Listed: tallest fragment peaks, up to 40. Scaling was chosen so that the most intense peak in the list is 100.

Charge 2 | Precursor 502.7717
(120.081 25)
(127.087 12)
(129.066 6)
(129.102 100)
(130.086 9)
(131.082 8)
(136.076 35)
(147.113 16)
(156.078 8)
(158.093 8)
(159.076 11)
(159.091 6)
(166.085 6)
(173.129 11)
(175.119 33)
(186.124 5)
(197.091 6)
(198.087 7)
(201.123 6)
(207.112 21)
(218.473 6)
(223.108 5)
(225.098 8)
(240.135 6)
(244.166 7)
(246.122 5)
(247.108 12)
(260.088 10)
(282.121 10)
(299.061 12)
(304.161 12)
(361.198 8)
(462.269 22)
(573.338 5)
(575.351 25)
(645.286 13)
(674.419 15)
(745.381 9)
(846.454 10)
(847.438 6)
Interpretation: ASGDVITVSR, confident, 99%
PTMs: none | Elemental formula: C41H73N13O16 | Monoisotopic mass: 1003.5298 Da | Intensity explained: 25% | Protein: FAD-linked oxidoreductase fmqD (fmqD, Q4WLW6) | Residues: 204-213 | Measured neutral mass: 1003.529 Da
Fragment ions:
ion	m/z
y1	175.119
y4	462.269
y5	575.351
y6	674.419
b2	159.076
y1-NH3	158.093
b3-H2O	198.087
a2	131.082
internal SGD	260.088

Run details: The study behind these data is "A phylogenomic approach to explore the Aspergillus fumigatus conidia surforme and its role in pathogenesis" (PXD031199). Conditions of this sample: material: conidial surface peptides (trypsin shaving); medium: potato dextrose agar. Digested with trypsin. Recorded on Q Exactive HF.